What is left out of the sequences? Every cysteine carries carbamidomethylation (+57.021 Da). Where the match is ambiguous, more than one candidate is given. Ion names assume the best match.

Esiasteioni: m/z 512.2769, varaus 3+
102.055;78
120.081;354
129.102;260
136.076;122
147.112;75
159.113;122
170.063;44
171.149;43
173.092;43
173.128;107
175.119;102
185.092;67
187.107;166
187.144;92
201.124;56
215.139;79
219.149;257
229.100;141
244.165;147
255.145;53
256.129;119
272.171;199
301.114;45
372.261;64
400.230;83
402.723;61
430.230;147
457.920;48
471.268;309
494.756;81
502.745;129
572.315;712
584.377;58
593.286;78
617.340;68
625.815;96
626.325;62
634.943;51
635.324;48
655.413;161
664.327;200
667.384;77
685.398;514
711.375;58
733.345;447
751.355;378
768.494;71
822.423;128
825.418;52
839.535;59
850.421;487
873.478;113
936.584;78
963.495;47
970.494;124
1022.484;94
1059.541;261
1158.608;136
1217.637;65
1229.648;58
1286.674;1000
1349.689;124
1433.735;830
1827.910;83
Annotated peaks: 175.12 is y1 +R; 272.17 is y2 +P; 400.23 is y3 +Q; 471.27 is y4 +A; 572.32 is y5 +T; 685.40 is y6 +L; 593.29 is b4; 664.33 is b5 +A; 751.36 is b6 +S; 850.42 is b7 +V; 255.15 is y2-NH3; 667.38 is y6-H2O; 733.35 is b6-H2O; 822.42 is a7; 136.08 is immonium Y
Plausible peptides:
  RCLYASVLTAQPR [99%]
Modifications: only the fixed ones
Molecular formula: C66H111N21O19S
Calculated mass: 1533.8086 Da
Precursor error: +0.2 ppm
Explained intensity: 37%
Bonds covered: 9 of 12
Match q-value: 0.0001
Residues the ladder does not order: R1-Y4

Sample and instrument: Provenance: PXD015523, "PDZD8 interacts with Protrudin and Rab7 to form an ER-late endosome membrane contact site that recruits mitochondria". Sample origin: Homo sapiens. Conditions of this sample: strain: HCT116; material: cells; treatment: DSP crosslinking; extract: immunoprecipitation, on-bead tryptic digest. Digest: trypsin. Tandem mass spectra were obtained on Q Exactive Plus. Processing: isotope clusters collapsed and converted to charge 1; other peaks left as measured.